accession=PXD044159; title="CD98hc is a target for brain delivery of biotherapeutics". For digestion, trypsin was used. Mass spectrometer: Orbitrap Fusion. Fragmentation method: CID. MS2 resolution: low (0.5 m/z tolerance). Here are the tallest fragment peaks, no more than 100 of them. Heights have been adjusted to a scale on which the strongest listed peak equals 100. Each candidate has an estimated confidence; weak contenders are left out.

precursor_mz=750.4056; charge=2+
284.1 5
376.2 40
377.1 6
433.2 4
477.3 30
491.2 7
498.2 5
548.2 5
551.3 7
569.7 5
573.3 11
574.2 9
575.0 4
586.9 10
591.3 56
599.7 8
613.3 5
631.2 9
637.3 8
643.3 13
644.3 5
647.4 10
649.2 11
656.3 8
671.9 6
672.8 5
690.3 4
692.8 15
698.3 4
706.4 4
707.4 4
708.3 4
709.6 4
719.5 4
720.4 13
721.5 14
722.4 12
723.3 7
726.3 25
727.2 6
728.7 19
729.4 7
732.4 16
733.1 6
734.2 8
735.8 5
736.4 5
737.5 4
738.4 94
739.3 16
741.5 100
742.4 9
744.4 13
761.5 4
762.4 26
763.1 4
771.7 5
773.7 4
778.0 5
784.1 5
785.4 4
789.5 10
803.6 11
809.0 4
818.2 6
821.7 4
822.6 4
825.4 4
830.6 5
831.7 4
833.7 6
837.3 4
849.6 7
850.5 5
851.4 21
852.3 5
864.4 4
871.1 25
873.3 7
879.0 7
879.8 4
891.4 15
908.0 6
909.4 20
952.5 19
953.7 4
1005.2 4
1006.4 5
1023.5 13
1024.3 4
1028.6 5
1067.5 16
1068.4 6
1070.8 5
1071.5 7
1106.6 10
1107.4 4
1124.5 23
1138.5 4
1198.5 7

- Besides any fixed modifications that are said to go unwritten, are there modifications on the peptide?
  Yes, specifically a TMT 6/10/11-plex tag on K11.

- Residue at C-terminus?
  That is lysine (K).

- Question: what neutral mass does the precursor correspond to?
  1498.797 Da, from (m/z − 1.00728) × 2.

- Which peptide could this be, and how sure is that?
  STLMDTLFNTK(+229.16)
Chance of being right: 0.99

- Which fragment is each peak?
  m/z 376.2: y1
m/z 477.3: y2
m/z 591.3: y3
m/z 738.4: y4
m/z 851.4: y5
m/z 952.5: y6
m/z 1067.5: y7
m/z 1198.5: y8
m/z 656.3: y9++
m/z 433.2: b4
m/z 548.2: b5
m/z 649.2: b6
m/z 762.4: b7
m/z 909.4: b8
m/z 1023.5: b9
m/z 1124.5: b10
m/z 573.3: y3-H2O
m/z 720.4: y4-H2O
m/z 647.4: y9-H2O++
m/z 284.1: b3-H2O
m/z 631.2: b6-H2O
m/z 891.4: b8-H2O
m/z 1006.4: b9-NH3
m/z 741.5: p-H2O++
m/z 377.1: y1 isotope
m/z 739.3: y4 isotope
m/z 852.3: y5 isotope
m/z 953.7: y6 isotope
m/z 1024.3: b9 isotope
m/z 1068.4: y7 isotope

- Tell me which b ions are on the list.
  b4, b5, b6, b7, b8, b9 and b10.

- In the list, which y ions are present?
  y1, y2, y3, y4, y5, y6, y7, y8 and y9.